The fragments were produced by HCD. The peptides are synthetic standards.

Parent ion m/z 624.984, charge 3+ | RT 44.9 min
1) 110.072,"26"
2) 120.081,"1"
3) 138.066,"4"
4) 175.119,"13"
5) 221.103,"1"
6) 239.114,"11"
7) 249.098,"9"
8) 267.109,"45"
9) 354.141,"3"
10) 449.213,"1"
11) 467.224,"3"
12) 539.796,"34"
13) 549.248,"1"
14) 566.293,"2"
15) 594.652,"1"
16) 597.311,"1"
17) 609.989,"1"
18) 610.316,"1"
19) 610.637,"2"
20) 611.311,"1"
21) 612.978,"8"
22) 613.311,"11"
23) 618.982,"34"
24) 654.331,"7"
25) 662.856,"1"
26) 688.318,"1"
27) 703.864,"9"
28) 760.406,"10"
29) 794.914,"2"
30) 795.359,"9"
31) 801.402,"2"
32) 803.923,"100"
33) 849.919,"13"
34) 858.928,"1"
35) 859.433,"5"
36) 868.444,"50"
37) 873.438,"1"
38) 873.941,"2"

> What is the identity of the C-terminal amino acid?
Arginine, R.

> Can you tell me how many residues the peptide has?
Peptide length = 15 residues.

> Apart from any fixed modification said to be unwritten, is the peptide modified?
Yes, the following: carbamidomethylation on C13.

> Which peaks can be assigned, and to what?
y1 +R 175.119; y4 +VC(cam)D 549.248; y8²⁺ 539.796; y9²⁺ +D 597.311; y10²⁺ +N 654.331; y11²⁺ +V 703.864; y12²⁺ +L 760.406; y13²⁺ +S 803.923; y14²⁺ +E 868.444; b2 +HE 267.109; b3 +S 354.141; b4 +L 467.224; b5 +V 566.293; b7 +ND 795.359; b11²⁺ 662.856; b14²⁺ +VC(cam)D 849.919; y5-NH3 688.318; y6-NH3 801.402; y13-H2O²⁺ 794.914; y14-H2O²⁺ 859.433; b2-H2O 249.098; b4-H2O 449.213; a2 239.114; parent-H2O³⁺ 618.982; imm H 110.072; imm F 120.081

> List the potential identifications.
HESLVNDFLLRVC(cam)DR
Estimated probability: 0.99

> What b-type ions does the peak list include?
b2, b3, b4, b5, b7, b11 and b14.

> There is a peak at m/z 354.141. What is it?
Peak m/z 354.141 -> b3: the first 3 residues (HES), charge 1+.

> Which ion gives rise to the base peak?
m/z 803.923 is identified as y13²⁺, representing the last 13 residues (SLVNDFLLRVCDR), charge 2+.

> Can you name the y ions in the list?
y1, y4, y8, y9, y10, y11, y12, y13 and y14.